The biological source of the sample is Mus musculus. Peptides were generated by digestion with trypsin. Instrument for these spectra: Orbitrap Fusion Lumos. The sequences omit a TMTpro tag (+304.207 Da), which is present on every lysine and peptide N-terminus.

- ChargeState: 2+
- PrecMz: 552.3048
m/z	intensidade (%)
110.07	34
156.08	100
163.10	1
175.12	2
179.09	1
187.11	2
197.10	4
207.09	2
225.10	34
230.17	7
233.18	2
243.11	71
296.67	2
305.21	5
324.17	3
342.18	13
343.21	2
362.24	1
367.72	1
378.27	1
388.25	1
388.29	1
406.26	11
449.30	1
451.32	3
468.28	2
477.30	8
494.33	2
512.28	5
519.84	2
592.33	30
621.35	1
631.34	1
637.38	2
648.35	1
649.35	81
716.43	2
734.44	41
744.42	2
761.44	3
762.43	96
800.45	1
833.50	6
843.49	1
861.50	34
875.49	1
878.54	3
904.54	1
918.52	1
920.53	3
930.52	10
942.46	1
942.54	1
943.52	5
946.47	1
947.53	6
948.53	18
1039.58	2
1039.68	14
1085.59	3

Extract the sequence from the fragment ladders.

A precursor at m/z 552.3048 with charge 2+ means a neutral mass of 1102.595 Da.

The y series is read from the C-terminus and starts from water plus a proton (19.018):
y1 156.08: +137.06 = H
y2 243.11: +87.03 = S
y3 342.18: +99.07 = V
y5 512.28: +170.10 = tentatively A + V, or G + L/I, order unknown
Step from the final y ion to the whole peptide (MH+): 591.32 = tentatively T + W, after taking off the terminal +304.21, order unknown

The b series goes from the N-terminus, and its starting value is a proton (1.007):
b1 406.26: +405.25 = T with the terminal +304.21
b2 477.30: +71.04 = A
b3 592.33: +115.03 = D
b4 649.35: +57.02 = G
b5 762.43: +113.08 = L/I
b6 861.50: +99.07 = V
b7 948.53: +87.03 = S
The gap from the last b ion to the whole peptide (MH+, less water) is 137.06, which corresponds to H

Record: peptide TADGIVSH, matched; mass 1102.594 Da, calculated. The ladders do not distinguish L from I.

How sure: 99%
Explained peaks:
110.07  imm(H)
156.08  y1
187.11  int(VS)
225.10  y2-H2O
243.11  y2
305.21  cleaved tag
324.17  y3-H2O
342.18  y3
378.27  a1
406.26  b1
449.30  a2
477.30  b2
512.28  y5
592.33  b3
621.35  a4
631.34  b4-H2O
649.35  b4
734.44  a5
744.42  b5-H2O
762.43  b5
833.50  a6
843.49  b6-H2O
861.50  b6
920.53  a7
930.52  b7-H2O
948.53  b7